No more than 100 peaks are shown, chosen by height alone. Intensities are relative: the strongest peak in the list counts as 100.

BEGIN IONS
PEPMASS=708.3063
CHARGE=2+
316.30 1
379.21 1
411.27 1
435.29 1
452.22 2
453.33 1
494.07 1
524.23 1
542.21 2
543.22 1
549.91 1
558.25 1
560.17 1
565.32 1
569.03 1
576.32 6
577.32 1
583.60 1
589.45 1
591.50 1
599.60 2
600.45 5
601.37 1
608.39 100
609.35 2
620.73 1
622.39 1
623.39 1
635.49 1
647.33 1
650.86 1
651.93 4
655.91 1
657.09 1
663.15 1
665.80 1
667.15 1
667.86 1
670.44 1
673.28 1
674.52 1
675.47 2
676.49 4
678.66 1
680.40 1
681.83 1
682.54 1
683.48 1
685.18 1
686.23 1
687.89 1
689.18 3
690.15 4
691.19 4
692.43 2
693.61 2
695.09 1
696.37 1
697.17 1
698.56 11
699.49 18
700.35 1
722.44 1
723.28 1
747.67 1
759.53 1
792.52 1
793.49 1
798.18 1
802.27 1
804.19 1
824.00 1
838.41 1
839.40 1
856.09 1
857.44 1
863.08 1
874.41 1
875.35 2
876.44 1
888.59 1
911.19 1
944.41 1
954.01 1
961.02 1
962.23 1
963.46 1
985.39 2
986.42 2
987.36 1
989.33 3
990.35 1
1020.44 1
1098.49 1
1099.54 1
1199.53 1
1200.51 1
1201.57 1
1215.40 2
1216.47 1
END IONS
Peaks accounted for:
mz,ion
542.21,y(4)
543.22,y(4) M+1
608.39,y(9) 2+
651.93,y(10) 2+
689.18,y(5)
699.49,precursor-H2O 2+
875.35,y(6)
876.44,y(6) M+1
989.33,y(7)
990.35,y(7) M+1
Assignment: LSPENWM[+15.9949]YGM[+15.9949]R [high, 99%]
Molecular formula: C61H90N16O19S2; Calculated mass: 1414.6010 Da; Error: -2.1 ppm; Bond coverage: 6 of 10; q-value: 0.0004; Measured neutral mass: 1414.598 Da; Residues whose order the peaks leave open: P3-E4, Y8-R11

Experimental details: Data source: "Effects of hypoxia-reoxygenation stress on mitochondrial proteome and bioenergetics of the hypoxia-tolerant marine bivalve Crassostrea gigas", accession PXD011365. Source species: Magallana gigas. Conditions of this sample: material: gill mitochondria; extract: phosphoprotein-enriched mitochondrial proteins. Proteins were proteolysed with trypsin. MS2 resolution: low (0.5 m/z tolerance).